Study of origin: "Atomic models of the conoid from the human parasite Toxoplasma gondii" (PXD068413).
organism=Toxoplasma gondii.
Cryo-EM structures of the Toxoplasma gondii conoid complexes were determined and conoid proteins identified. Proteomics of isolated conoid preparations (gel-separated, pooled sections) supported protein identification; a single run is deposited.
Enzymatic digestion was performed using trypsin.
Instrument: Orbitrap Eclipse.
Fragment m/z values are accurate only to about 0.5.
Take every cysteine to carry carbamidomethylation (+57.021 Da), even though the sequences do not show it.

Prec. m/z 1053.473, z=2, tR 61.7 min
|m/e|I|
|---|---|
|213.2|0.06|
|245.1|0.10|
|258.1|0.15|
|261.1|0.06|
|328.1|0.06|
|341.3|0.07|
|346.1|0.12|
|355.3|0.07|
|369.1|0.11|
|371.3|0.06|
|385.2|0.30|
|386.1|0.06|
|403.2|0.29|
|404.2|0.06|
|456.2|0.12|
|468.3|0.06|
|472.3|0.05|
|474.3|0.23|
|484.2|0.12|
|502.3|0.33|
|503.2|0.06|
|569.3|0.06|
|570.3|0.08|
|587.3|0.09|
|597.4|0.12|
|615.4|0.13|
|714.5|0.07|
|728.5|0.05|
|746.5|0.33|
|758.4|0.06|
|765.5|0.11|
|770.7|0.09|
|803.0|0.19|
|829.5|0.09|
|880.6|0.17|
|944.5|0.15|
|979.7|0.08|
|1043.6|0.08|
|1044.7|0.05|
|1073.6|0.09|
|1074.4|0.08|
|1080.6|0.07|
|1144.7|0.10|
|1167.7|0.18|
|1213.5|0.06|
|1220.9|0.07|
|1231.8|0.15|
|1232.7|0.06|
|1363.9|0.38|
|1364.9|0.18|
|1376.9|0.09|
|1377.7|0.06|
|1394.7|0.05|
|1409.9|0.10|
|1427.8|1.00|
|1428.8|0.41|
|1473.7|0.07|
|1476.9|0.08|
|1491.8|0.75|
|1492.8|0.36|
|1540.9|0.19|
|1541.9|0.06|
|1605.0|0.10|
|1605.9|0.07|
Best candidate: DETGVLPYSTVDAM[+15.9949]M[+15.9949]TTSR (99%)
Modifications: oxidation on M14 and oxidation on M15
Share of listed intensity explained: 51%
Source protein: Cytochrome p450 superfamily protein (TGME49_315770, S8EQL7)
Taxon: Toxoplasma gondii
Measured neutral mass: 2104.931 Da
Residues the ladder does not order: D1-E2, S9-T10, V11-D12, M14-R19
Identified fragments: y13 = 1491.8 | y13 13C = 1492.8 | b5 = 502.3 | y13++ = 746.5 | b4-H2O = 385.2 | b4 = 403.2 | a5 = 474.3 | y14++ = 803.0 | y8 or b9-H2O = 944.5 | y11 = 1231.8 | b6 = 615.4 | b3 = 346.1 | b5-H2O = 484.2 | b6-H2O = 597.4 | y14 = 1605.0 | y10 or b11-H2O = 1144.7 | b2 = 245.1 | y7 = 829.5 | a6 = 587.3 | y9 = 1043.6 | y13-H2O = 1473.7 | y14 13C = 1605.9 | y11 13C = 1232.7 | b4 13C = 404.2 | b5 13C = 503.2 | y11-H2O = 1213.5 | b3-H2O = 328.1 | y6 = 758.4 | b4-H2O 13C = 386.1 | y12 = 1394.7